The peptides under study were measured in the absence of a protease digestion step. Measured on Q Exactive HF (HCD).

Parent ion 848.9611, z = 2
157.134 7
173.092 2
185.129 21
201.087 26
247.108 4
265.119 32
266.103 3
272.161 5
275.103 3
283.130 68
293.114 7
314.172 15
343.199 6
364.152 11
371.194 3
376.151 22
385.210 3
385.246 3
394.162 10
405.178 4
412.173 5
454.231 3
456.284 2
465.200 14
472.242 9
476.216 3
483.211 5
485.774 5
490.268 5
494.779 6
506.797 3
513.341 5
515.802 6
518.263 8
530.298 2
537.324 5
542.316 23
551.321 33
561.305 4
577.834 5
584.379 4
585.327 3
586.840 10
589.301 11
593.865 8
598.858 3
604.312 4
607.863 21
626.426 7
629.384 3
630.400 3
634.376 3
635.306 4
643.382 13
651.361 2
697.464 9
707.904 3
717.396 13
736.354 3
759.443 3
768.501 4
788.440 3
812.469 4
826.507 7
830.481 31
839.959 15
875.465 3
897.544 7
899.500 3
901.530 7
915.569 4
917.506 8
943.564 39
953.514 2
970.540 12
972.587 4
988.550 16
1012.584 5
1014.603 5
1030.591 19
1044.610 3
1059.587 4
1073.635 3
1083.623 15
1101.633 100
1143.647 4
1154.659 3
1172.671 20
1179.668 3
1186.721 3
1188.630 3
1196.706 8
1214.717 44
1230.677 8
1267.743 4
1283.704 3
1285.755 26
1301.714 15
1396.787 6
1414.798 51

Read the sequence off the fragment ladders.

A neutral mass of 1695.908 Da follows from the precursor at m/z 848.9611 with charge 2+.

Reading the y ions from the C-terminus, with water plus a proton (19.018) as the start:
y2 283.130: +264.112 = possibly T + Y (order not shown)
y3 412.173: +129.043 = E
y4 483.211: +71.038 = A
y ion 1179.668: +696.457 = residues not identified by this step
Between the last y ion and the whole peptide (MH+): 517.25 = residues not identified by this step

b ladder as read from the N-terminus, with a proton (1.007) as the base:
b2 185.129: +184.122 = possibly A + L/I (order not shown)
b3 314.172: +129.043 = E
b4 371.194: +57.022 = G
b5 518.263: +147.069 = F
b6 589.301: +71.038 = A
b7 717.396: +128.095 = K
b8 830.481: +113.085 = L/I
b9 943.564: +113.083 = L/I
b10 1030.591: +87.027 = S
b11 1101.633: +71.042 = A
b12 1214.717: +113.084 = L/I
b13 1285.755: +71.038 = A
b14 1414.798: +129.043 = E
End of the b ladder to MH+ - H2O: 264.11 = possibly T + Y (order not shown)

Combined: <gap 184.122>EGFAKLLSALAE<gap 264.112>. These steps give only the mass of each gap. L is written for L/I.

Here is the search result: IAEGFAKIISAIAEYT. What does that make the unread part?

184.122 = IA (calculated 184.121)
264.112 = YT (calculated 264.111)
Total: 1695.908 Da calculated, 1695.908 Da from the precursor.

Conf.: 99%
Assignments:
m/z 157.134: a2
m/z 173.092: AE-CO internal
m/z 185.129: b2
m/z 201.087: AE internal
m/z 265.119: y2-H2O
m/z 272.161: ISA internal
m/z 275.103: EY-H2O internal
m/z 283.130: y2
m/z 293.114: EY internal
m/z 314.172: b3
m/z 343.199: a4
m/z 364.152: AEY internal
m/z 371.194: b4
m/z 385.210: AIAE internal
m/z 385.246: IISA internal
m/z 394.162: y3-H2O
m/z 405.178: AEGF internal
m/z 412.173: y3
m/z 465.200: y4-H2O
m/z 483.211: y4
m/z 490.268: a5
m/z 506.797: b10-H2O 2+
m/z 515.802: b10 2+
m/z 518.263: b5
m/z 542.316: b11-H2O 2+
m/z 551.321: b11 2+
m/z 561.305: a6
m/z 589.301: b6
m/z 598.858: b12-H2O 2+
m/z 607.863: b12 2+
m/z 634.376: b13-H2O 2+
m/z 643.382: b13 2+
m/z 707.904: b14 2+
m/z 717.396: b7
m/z 736.354: y7-H2O
m/z 812.469: b8-H2O
m/z 830.481: b8
m/z 839.959: p-H2O 2+
m/z 915.569: a9
m/z 943.564: b9
m/z 1012.584: b10-H2O
m/z 1030.591: b10
m/z 1073.635: a11
m/z 1083.623: b11-H2O
m/z 1101.633: b11
m/z 1179.668: y11
m/z 1186.721: a12
m/z 1196.706: b12-H2O
m/z 1214.717: b12
m/z 1267.743: b13-H2O
m/z 1285.755: b13
m/z 1396.787: b14-H2O
m/z 1414.798: b14